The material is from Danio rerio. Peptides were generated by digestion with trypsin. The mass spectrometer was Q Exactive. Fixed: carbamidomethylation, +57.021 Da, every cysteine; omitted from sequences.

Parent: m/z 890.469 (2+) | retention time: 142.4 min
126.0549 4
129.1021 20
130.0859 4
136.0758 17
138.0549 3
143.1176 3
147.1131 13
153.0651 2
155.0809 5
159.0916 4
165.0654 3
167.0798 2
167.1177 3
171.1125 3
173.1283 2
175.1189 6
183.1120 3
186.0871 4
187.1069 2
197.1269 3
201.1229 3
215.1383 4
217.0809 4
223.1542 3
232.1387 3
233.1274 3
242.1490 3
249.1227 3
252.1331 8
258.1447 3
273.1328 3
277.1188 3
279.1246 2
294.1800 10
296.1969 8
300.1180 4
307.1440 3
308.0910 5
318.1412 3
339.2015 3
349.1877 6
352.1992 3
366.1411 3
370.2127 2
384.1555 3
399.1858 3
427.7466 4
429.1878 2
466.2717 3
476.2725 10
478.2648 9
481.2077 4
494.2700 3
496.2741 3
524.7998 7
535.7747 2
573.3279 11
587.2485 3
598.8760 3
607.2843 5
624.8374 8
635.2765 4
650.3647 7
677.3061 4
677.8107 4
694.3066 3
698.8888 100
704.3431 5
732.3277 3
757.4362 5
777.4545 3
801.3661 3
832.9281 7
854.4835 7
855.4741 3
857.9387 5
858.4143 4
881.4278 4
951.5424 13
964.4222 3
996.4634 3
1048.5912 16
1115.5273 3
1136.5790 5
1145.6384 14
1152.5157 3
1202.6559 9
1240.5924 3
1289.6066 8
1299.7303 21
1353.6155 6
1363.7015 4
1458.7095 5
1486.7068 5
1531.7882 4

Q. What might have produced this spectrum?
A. YGYPPGPPPPPPPPPPR
How sure: 99%
Next best: n/a

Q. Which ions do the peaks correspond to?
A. 136.0758 immonium Y, 155.0809 internal-PG, 175.1189 y1, 252.1331 internal-PPG, 349.1877 internal-PPGP, 352.1992 y3-NH3, 366.1411 b3-H2O, 384.1555 b3, 427.7466 y8++, 466.2717 y4, 476.2725 y9++, 481.2077 b4, 524.7998 y10++, 573.3279 y11++, 607.2843 a6, 635.2765 b6, 650.3647 y13++, 698.8888 y14++, 704.3431 a7, 732.3277 b7, 757.4362 y7, 854.4835 y8, 951.5424 y9, 1048.5912 y10, 1145.6384 y11, 1202.6559 y12, 1299.7303 y13

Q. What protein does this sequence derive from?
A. RNA-binding motif protein 4.3 (rbm4.3, Q6NXC1), residues 183 to 199.

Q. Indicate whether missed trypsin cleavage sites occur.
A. The peptide contains none.

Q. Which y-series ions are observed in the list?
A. y1, y4, y7, y8, y9, y10, y11, y12, y13 and y14.

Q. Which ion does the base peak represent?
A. The peak at m/z 698.8888 is y14++: the last 14 residues (PPGPPPPPPPPPPR), charge 2+.